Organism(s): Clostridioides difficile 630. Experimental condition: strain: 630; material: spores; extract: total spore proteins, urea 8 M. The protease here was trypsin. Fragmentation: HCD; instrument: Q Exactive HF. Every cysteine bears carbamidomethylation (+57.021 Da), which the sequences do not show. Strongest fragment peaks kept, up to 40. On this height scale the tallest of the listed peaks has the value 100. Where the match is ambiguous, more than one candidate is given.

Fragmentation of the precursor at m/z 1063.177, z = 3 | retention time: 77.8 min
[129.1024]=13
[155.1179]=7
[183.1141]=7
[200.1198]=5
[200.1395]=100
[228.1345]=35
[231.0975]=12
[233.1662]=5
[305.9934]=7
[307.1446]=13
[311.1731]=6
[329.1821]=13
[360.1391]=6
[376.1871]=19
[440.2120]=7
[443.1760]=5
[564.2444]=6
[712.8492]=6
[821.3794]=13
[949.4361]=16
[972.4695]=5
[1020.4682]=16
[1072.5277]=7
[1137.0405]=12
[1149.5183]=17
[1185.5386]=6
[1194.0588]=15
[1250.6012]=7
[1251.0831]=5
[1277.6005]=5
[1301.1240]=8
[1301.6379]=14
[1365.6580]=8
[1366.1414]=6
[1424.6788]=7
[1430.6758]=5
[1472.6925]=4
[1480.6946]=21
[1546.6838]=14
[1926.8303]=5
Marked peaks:
m/z 307.1446: y2 +CK
m/z 564.2444: y4 +EQ
m/z 821.3794: y7 +SGI
m/z 949.4361: y9 +GA
m/z 1020.4682: y10 +A
m/z 1149.5183: y11 +E
m/z 1277.6005: y12 +K
m/z 1424.6788: y13 +F
m/z 712.8492: y13^2+
m/z 972.4695: y17^2+
m/z 1072.5277: y19^2+ +TV
m/z 1137.0405: y20^2+ +E
m/z 1194.0588: y21^2+ +N
m/z 1250.6012: y22^2+ +L
m/z 1301.1240: y23^2+ +T
m/z 1365.6580: y24^2+ +E
m/z 1480.6946: y26^2+ +TE
m/z 228.1345: b2 +NI
m/z 329.1821: b3 +T
m/z 129.1024: y1-H2O
m/z 1185.5386: y21-NH3^2+
m/z 311.1731: b3-H2O
m/z 440.2120: b4-H2O
m/z 200.1395: a2
m/z 231.0975: int TE
m/z 360.1391: int TEE
m/z 376.1871: int VEF
Interpretation: NITEETLNETVEFKDFKEAGASGIEQCK (prob. 99%)
Theoretical neutral mass: 3186.5027 Da | Neutral mass: 3186.509 Da